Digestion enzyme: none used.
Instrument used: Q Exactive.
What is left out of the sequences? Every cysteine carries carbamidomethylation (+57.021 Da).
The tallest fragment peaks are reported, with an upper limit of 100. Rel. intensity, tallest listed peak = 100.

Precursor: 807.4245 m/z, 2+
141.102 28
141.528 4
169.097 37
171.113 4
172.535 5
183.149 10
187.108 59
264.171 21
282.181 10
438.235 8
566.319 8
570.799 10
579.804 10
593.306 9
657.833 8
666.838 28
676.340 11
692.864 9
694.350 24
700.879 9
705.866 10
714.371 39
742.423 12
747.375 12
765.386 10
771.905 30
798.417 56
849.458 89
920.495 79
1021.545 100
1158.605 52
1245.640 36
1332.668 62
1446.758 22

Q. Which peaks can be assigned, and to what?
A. 1021.545 y10 | 849.458 y8 | 920.495 y9 | 1332.668 y13 | 187.108 y2 | 798.417 precursor-H2O++ | 1158.605 y11 | 714.371 b14++ | 169.097 b2 | 1245.640 y12 | 771.905 y15++ | 666.838 y13++ | 141.102 a2 | 694.350 b7 | 264.171 b3-H2O | 747.375 b8-H2O | 676.340 b7-H2O | 705.866 b14-NH3++ | 570.799 y11-H2O++ | 765.386 b8 | 579.804 y11++ | 282.181 b3 | 593.306 b6 | 438.235 b5-H2O | 657.833 y13-H2O++

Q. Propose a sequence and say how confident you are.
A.
1) APISSHTAPRPNPTPA 0.99

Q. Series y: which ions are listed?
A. y2, y8, y9, y10, y11, y12, y13 and y15.

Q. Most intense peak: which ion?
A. The ion y10 gives the peak at m/z 1021.545; it corresponds to the last 10 residues (TAPRPNPTPA), charge 1+.